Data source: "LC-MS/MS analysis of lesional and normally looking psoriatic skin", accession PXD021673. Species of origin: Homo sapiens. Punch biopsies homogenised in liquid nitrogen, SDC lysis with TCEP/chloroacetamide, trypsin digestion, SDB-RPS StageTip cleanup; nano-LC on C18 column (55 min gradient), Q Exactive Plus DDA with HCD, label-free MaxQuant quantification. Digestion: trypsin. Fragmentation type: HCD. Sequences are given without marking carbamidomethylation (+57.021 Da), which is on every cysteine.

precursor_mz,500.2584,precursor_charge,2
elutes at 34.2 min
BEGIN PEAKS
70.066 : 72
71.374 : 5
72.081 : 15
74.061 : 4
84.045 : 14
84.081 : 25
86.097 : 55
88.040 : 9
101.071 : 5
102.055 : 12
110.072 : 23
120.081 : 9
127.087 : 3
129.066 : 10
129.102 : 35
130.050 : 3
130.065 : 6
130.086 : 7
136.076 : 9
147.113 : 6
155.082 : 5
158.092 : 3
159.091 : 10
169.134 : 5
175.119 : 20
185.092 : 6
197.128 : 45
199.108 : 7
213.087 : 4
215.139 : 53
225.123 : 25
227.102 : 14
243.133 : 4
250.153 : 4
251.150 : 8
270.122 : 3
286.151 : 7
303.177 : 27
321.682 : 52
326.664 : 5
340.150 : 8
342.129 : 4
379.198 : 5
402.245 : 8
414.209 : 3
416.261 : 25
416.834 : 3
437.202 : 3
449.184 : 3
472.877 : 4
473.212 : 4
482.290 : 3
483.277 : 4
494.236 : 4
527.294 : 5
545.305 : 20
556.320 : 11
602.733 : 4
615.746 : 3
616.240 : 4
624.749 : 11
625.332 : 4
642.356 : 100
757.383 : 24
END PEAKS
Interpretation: EIDPEIQR [0.99]
Formula: C42H70N12O16
Calculated mass: 998.5033 Da
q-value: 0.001
Protein match: Keratin, type II cytoskeletal 79 (KRT79, Q5XKE5)
Position in protein: 130-137
Organism: Homo sapiens
Termini: one end was not made by the enzyme
Residues whose order the peaks leave open: E1-I2
Fragment matches:
BEGIN PEAKS
70.066 : 72 <immonium P>
71.374 : 5 <unassigned>
72.081 : 15 <unassigned>
74.061 : 4 <unassigned>
84.045 : 14 <immonium E-H2O>
84.081 : 25 <unassigned>
86.097 : 55 <immonium L/I>
88.040 : 9 <immonium D>
101.071 : 5 <immonium Q>
102.055 : 12 <a1>
110.072 : 23 <unassigned>
120.081 : 9 <unassigned>
127.087 : 3 <unassigned>
129.066 : 10 <unassigned>
129.102 : 35 <unassigned>
130.050 : 3 <unassigned>
130.065 : 6 <unassigned>
130.086 : 7 <unassigned>
136.076 : 9 <unassigned>
147.113 : 6 <unassigned>
155.082 : 5 <unassigned>
158.092 : 3 <y1-NH3>
159.091 : 10 <unassigned>
169.134 : 5 <unassigned>
175.119 : 20 <y1>
185.092 : 6 <int(DP-CO)>
197.128 : 45 <unassigned>
199.108 : 7 <int(PE-CO)>
213.087 : 4 <int(DP)>
215.139 : 53 <a2>
225.123 : 25 <b2-H2O>
227.102 : 14 <int(PE)>
243.133 : 4 <b2>
250.153 : 4 <unassigned>
251.150 : 8 <unassigned>
270.122 : 3 <unassigned>
286.151 : 7 <y2-NH3>
303.177 : 27 <y2>
321.682 : 52 <y5++>
326.664 : 5 <unassigned>
340.150 : 8 <b3-H2O>
342.129 : 4 <int(DPE)>
379.198 : 5 <y6++>
402.245 : 8 <unassigned>
414.209 : 3 <unassigned>
416.261 : 25 <y3>
416.834 : 3 <unassigned>
437.202 : 3 <b4-H2O>
449.184 : 3 <unassigned>
472.877 : 4 <unassigned>
473.212 : 4 <unassigned>
482.290 : 3 <unassigned>
483.277 : 4 <unassigned>
494.236 : 4 <unassigned>
527.294 : 5 <y4-H2O>
545.305 : 20 <y4>
556.320 : 11 <unassigned>
602.733 : 4 <unassigned>
615.746 : 3 <unassigned>
616.240 : 4 <unassigned>
624.749 : 11 <unassigned>
625.332 : 4 <y5-NH3>
642.356 : 100 <y5>
757.383 : 24 <y6>
END PEAKS